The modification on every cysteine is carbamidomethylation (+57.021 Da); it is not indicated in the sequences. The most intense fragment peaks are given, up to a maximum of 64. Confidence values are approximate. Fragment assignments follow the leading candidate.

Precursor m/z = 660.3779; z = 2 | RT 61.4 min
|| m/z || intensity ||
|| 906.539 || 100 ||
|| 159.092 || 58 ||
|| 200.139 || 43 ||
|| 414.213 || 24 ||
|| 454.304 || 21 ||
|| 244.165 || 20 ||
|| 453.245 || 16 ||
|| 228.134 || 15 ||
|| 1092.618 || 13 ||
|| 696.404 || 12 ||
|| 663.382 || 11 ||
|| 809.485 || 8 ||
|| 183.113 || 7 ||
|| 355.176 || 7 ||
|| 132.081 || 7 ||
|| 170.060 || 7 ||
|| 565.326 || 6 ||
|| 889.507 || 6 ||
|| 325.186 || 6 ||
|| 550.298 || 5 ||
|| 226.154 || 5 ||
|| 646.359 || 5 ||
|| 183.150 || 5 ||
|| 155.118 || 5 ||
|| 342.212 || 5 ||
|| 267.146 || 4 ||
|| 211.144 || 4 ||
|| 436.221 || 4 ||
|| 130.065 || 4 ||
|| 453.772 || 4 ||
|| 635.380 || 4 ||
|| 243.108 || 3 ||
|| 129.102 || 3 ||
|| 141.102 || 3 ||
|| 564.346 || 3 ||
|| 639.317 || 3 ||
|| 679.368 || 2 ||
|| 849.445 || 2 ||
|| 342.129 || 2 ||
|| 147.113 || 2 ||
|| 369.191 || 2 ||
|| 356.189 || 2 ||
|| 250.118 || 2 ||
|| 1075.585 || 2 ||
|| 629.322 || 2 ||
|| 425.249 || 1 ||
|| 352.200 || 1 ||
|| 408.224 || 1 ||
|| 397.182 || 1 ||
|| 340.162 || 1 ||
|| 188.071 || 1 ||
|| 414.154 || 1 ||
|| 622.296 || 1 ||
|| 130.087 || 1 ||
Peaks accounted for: 147.11 y1, 244.17 y2, 454.30 y4, 696.40 y6, 809.49 y7, 906.54 y8, 453.77 y8(2+), 1092.62 y9, 228.13 b2, 414.21 b3, 129.10 y1-H2O, 130.09 y1-NH3, 226.15 y2-H2O, 889.51 y8-NH3, 1075.59 y9-NH3, 397.18 b3-NH3, 200.14 a2, 183.15 internal-PL-CO, 211.14 internal-PL, 243.11 internal-NQ, 325.19 internal-PLN, 340.16 internal-NQP, 453.25 internal-PLNQ, 550.30 internal-PLNQP, 663.38 internal-PLNQPL, 159.09 Imm-W
Leading candidate: NLWPLNQPLPK
Confidence: 0.99
PTMs: none
Chemical formula: C63H98N16O15
Calculated monoisotopic mass: 1318.7398 Da
Precursor mass error: +1.1 ppm
Source protein: Indole-3-acetaldehyde oxidase (LOC724933, A0A7M7IGD2)
Position in protein: 539-549
Organism: Apis mellifera
Stretches of unproven order: N1-L2, N6-Q7, P8-L9

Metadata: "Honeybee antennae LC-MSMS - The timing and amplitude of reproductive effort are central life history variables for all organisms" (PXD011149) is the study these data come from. Species: Apis mellifera. The digest was prepared with trypsin. These spectra were measured on Q Exactive.